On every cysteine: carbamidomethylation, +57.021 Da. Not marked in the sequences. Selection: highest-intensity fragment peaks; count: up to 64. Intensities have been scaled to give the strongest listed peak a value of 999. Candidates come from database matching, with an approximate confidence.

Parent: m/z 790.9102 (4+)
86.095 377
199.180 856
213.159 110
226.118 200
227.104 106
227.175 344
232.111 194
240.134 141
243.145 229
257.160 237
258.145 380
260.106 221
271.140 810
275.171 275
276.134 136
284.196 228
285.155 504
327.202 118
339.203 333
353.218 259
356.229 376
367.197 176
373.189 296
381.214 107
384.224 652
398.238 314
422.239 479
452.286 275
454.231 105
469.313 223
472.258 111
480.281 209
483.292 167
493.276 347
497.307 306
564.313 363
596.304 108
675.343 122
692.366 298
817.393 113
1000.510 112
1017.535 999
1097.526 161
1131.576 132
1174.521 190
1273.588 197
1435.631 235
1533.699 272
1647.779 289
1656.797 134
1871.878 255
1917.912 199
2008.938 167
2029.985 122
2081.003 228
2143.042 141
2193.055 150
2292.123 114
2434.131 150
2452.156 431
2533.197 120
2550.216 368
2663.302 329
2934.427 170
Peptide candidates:
#1 LLGNVLVCVLAHHFGHDFNPQ[Deamidated]VQAAFQK - very likely, 90%
Mods: deamidation on Q21
Calculated monoisotopic mass: 3159.6076 Da
Mass error: +1.3 ppm
Intensity explained: 70%
Backbone bonds with an ion: 16 of 27
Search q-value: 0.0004
Stretches of unproven order: L6-V7, L10-A11, H13-F18, P20-V22, Q27-K28
Matched peaks: 86.095 is immonium L/I, 199.180 is a2+, 213.159 is VL internal, 227.104 is PQ[Deamidated] internal, 227.175 is b2+, 232.111 is VC-CO internal, 257.160 is y2-H2O+, 258.145 is y2-NH3+, 260.106 is VC internal, 271.140 is GNV internal, 275.171 is y2+, 276.134 is FQ internal, 284.196 is b3+, 285.155 is LGN internal, 327.202 is NVL internal, 373.189 is LVC internal, 381.214 is b4-NH3+, 384.224 is LGNV internal, 398.238 is b4+, 422.239 is y3+, 454.231 is PQ[Deamidated]VQ internal, 469.313 is a5+, 472.258 is VLVC internal, 480.281 is b5-NH3+, 493.276 is y4+, 497.307 is b5+, 564.313 is y5+, 596.304 is PQ[Deamidated]VQAA internal, 675.343 is y6-NH3+, 692.366 is y6+, 1000.510 is y9-NH3+, 1017.535 is y9+, 1131.576 is y10+, 1871.878 is y16+, 2008.938 is y17+, 2193.055 is y19+, 2292.123 is y20+, 2434.131 is y21-H2O+, 2452.156 is y21+, 2533.197 is y22-H2O+, 2934.427 is y26+

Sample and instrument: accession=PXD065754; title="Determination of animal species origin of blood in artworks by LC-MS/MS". Sample details: extract: tryptic peptide digest. The digesting enzyme was trypsin. Acquisition instrument: timsTOF HT.